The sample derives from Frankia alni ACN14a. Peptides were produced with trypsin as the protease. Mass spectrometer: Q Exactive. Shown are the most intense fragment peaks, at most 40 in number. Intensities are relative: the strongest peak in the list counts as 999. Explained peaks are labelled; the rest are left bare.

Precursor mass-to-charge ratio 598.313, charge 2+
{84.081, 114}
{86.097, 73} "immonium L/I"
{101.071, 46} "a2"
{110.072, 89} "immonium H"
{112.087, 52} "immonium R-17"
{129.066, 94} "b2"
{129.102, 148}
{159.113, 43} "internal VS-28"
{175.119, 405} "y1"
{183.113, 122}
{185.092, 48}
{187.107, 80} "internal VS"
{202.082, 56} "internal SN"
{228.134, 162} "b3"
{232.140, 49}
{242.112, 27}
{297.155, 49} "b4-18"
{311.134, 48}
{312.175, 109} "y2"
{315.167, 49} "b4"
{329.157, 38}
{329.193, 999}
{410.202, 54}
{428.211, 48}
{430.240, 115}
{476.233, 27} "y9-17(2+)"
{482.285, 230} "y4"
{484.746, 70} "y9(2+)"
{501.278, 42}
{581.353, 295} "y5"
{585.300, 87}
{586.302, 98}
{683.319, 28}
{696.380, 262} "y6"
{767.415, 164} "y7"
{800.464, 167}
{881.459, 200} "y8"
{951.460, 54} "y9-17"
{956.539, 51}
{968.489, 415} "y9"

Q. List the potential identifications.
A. GAVSNADVGLHR
How sure: 99%